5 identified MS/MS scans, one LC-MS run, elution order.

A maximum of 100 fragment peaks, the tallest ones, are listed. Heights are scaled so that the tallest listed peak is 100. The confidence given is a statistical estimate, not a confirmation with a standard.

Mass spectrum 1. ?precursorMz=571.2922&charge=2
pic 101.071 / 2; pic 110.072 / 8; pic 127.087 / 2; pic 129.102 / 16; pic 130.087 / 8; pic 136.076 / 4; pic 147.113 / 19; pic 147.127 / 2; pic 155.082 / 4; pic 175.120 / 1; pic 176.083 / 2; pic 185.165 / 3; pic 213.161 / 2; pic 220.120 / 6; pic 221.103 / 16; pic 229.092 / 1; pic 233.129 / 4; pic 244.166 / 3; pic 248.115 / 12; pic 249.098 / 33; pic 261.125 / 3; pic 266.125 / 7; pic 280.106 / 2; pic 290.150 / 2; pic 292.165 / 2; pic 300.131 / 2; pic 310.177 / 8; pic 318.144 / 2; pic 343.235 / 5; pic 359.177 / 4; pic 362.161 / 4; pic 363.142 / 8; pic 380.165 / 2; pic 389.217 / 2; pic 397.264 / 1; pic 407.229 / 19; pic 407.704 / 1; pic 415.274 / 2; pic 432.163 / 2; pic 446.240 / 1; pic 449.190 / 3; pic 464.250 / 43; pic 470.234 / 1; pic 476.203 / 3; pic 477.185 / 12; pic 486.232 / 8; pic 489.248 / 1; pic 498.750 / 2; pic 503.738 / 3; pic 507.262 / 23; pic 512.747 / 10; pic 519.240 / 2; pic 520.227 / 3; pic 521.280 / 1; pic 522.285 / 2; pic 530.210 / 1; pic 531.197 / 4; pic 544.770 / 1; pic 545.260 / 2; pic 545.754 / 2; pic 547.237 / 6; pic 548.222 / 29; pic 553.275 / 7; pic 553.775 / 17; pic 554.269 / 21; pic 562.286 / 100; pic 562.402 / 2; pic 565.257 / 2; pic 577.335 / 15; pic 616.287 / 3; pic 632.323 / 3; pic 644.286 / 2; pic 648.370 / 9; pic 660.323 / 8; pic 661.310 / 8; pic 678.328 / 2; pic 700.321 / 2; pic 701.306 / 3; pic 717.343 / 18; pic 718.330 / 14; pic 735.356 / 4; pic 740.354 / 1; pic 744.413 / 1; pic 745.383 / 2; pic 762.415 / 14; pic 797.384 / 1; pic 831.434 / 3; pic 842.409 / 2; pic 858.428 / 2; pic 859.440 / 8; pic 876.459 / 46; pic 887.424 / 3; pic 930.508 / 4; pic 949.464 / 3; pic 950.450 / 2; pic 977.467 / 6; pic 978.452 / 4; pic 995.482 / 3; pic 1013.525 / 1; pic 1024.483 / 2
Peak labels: y1 +K 147.11, y2 +Y 310.18, y3 +P 407.23, y4 +G 464.25, y5 +L 577.34, y6 +A 648.37, y7 +N 762.42, y8 +N 876.46, y9 +H 1013.53, y9++ 507.26, b2 +QH 266.13, b3 +N 380.17, b6 +NAL 678.33, b7 +G 735.36, y1-H2O 129.10, y1-NH3 130.09, y2-H2O 292.17, y3-H2O 389.22, y4-H2O 446.24, y7-NH3 745.38, y9-NH3++ 498.75, b2-H2O 248.12, b2-NH3 249.10, b3-H2O 362.16, b3-NH3 363.14, b4-H2O 476.20, b4-NH3 477.19, b5-H2O 547.24, b5-NH3 548.22, b6-H2O 660.32, b6-NH3 661.31, b7-H2O 717.34, b7-NH3 718.33, b7-H2O++ 359.18, b8-H2O++ 407.70, b9-H2O 977.47, b9-NH3 978.45, a1 101.07, p-H2O++ 562.29, int. GP-CO 127.09, int. GP 155.08, int. NN 229.09, int. PY-CO 233.13, int. PY 261.13, int. NNA 300.13, int. GPY 318.14, H immonium 110.07, Y immonium 136.08
Matches: {"QHNNALGPYK": 0.99}
Precursor error: +2.0 ppm

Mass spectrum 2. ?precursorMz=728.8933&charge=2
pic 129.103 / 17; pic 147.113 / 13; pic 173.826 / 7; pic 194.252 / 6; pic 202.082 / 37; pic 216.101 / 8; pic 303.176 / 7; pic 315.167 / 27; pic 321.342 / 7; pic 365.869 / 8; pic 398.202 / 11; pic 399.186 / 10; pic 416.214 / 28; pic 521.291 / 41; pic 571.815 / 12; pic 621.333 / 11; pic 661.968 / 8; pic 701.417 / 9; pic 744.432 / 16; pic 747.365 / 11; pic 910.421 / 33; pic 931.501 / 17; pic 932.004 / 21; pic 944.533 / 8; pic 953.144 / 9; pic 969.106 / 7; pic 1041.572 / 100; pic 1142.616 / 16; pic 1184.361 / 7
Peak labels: y1 +K 147.11, y8 744.43, y10 +AE 944.53, y11 +P 1041.57, y11++ 521.29, y12 +T 1142.62, y12++ 571.82, b2 +SN 202.08, b3 +L 315.17, b4 +T 416.21, y1-H2O 129.10, b4-H2O 398.20, b4-NH3 399.19
Matches: {"SNLTPAEGAVNKAGK": 0.90}
Precursor error: +2.7 ppm

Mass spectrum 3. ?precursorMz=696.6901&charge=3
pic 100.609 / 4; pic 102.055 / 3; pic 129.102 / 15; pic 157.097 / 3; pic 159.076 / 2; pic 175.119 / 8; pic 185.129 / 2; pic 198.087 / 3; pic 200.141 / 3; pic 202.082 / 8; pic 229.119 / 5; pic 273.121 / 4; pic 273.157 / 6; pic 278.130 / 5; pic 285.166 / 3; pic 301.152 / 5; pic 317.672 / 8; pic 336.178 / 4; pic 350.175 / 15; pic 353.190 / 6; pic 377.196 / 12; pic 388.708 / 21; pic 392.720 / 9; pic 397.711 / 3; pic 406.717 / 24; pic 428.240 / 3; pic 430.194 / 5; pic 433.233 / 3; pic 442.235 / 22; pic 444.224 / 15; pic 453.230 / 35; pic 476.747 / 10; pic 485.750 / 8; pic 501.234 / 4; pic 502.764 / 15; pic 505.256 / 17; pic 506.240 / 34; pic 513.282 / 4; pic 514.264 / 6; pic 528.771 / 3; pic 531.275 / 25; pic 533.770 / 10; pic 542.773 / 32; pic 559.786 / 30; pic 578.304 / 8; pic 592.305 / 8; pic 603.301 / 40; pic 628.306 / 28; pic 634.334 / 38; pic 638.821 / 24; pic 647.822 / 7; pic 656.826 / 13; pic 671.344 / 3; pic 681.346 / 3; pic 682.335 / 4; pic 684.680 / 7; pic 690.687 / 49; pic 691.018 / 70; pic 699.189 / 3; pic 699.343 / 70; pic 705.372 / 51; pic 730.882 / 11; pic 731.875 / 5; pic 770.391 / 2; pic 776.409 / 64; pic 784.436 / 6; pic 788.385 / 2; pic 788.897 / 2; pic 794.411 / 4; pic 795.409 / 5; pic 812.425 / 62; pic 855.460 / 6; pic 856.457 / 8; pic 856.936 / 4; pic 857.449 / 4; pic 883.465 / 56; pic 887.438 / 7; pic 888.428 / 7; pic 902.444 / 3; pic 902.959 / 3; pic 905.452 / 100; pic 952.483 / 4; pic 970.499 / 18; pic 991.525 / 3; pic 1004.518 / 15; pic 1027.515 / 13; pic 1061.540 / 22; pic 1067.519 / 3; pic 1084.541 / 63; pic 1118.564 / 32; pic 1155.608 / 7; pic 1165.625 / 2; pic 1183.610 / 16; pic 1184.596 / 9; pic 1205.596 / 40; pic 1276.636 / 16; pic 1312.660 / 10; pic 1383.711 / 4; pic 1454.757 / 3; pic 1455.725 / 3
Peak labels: y1 +R 175.12, y2 +C 278.13, y3 +V 377.20, y4 +E 506.24, y5 +K 634.33, y5++ 317.67, y6 +A 705.37, y6++ 353.19, y7 +A 776.41, y7++ 388.71, y8 +E 905.45, y8++ 453.23, y9 +V 1004.52, y9++ 502.76, y10 +G 1061.54, y10++ 531.28, y11 +G 1118.56, y11++ 559.79, y12 +S 1205.60, y12++ 603.30, y13 +A 1276.64, y13++ 638.82, y15++ +AL 730.88, y18++ +VED 902.44, b2 +QR 285.17, b4 +VE 513.28, b5 +D 628.31, b6 +A 699.34, b6++ 350.18, b7 +L 812.43, b7++ 406.72, b8 +A 883.47, b8++ 442.24, b9 +S 970.50, b9++ 485.75, b10 +G 1027.52, b10++ 514.26, b11 +G 1084.54, b11++ 542.77, b12 +V 1183.61, b12++ 592.31, b13 +E 1312.66, b13++ 656.83, y8-H2O 887.44, y8-NH3 888.43, y8-H2O++ 444.22, b7-H2O 794.41, b7-H2O++ 397.71, b8-H2O++ 433.23, b9-H2O 952.48, b9-H2O++ 476.75, b10-H2O++ 505.26, b11-NH3 1067.52, b11-H2O++ 533.77, b13-H2O++ 647.82, a6 671.34, a7 784.44, a12 1155.61, p-H2O+++ 690.69, p-NH3+++ 691.02, int. GV-CO 129.10, int. GV 157.10, int. AS 159.08, int. AL 185.13, int. AK 200.14, int. SGG 202.08, int. VE 229.12, int. ASGG 273.12, int. SGGV 301.15, E immonium 102.06
Matches: {"QRVEDALASGGVEAAKEVCR": 0.90}

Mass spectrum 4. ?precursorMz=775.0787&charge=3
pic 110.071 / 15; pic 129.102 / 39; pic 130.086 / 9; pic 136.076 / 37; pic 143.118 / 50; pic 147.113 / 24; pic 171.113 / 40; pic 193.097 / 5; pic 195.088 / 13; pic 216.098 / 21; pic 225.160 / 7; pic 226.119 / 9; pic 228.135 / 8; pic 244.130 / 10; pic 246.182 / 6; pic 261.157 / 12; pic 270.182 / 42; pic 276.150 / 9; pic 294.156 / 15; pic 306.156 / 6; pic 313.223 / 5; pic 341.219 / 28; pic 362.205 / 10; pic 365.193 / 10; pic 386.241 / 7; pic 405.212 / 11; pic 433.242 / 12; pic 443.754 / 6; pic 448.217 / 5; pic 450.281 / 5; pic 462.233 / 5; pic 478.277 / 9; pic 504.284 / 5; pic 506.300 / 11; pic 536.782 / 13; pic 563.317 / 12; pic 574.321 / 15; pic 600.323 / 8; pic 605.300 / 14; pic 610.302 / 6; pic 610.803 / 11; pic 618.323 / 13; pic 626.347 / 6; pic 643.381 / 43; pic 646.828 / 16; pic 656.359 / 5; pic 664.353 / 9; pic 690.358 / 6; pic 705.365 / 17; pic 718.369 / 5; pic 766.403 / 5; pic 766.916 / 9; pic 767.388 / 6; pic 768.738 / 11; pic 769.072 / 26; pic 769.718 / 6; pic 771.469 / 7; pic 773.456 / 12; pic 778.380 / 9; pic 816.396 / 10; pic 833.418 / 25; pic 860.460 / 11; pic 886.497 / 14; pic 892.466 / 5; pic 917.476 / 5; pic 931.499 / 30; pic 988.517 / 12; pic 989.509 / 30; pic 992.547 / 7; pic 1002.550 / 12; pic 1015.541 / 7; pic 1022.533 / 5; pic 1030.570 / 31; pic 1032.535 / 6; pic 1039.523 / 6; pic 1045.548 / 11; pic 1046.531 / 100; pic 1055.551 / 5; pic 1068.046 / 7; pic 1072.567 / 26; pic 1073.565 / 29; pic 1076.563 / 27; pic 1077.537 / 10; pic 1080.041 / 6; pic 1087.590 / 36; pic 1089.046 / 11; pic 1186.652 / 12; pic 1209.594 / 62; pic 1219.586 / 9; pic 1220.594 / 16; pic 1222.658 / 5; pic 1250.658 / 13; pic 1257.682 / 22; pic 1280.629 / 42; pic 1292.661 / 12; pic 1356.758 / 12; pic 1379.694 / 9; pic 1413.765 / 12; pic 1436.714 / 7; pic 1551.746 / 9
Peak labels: y1 +K 147.11, y2 +N 261.16, y3 +T 362.21, y4 +A 433.24, y6 +PI 643.38, y7 +K 771.47, y7++ 386.24, y8 +D 886.50, y8++ 443.75, y9 +E 1015.54, y10 +G 1072.57, y10++ 536.78, y11++ +Y 618.32, y12 +G 1292.66, y12++ 646.83, y20++ 1076.56, b2 +GI 171.11, b3 +G 228.14, b8 860.46, b9 +A 931.50, b10 +V 1030.57, b11 +G 1087.59, b12 +Y 1250.66, b14 +GE 1436.71, b15 +D 1551.75, y1-H2O 129.10, y1-NH3 130.09, y2-NH3 244.13, y6-NH3 626.35, y10-NH3 1055.55, y15-H2O++ 766.40, y19-NH3++ 1039.52, y20-NH3++ 1068.05, b20-H2O++ 1022.53, b21-NH3++ 1080.04, a2 143.12, a12 1222.66, p-H2O+++ 768.74, p-NH3+++ 769.07, int. TN 216.10, Y immonium 136.08, y10 iso1 1073.57
Matches: {"GIGEFRLSAVGYGEDKPIATNK with an M+1 precursor": 0.99}

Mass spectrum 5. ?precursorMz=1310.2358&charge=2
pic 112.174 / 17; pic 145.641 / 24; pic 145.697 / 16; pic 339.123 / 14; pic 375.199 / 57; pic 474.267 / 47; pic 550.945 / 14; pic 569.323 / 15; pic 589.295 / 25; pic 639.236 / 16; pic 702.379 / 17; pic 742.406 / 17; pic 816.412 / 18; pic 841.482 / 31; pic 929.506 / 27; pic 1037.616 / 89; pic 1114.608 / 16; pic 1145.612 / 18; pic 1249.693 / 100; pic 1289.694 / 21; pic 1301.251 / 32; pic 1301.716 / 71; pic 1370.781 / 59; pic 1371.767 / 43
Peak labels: y3 +NNK 375.20, y4 +V 474.27, y5 +D 589.30, y6 +L 702.38, y8 +LN 929.51, b8 841.48, b10 +PV 1037.62, b12 +PN[Deamidated] 1249.69, b13-NH3 1289.69, p-NH3++ 1301.72
Matches: {"LSSNAIRVPVPN[Deamidated]GSLAILNLDVNNK": 0.90}
Precursor error: +6.8 ppm

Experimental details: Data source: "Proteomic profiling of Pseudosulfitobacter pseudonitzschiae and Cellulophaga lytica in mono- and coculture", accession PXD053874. Organisms in this study: Cellulophaga lytica and Pseudosulfitobacter pseudonitzschiae. Recorded for this sample: material: cells from agar colonies; medium: RMAR agar (1.2% agar). The proteins had been digested by trypsin. Instrument: Orbitrap Exploris 480; fragmentation: HCD.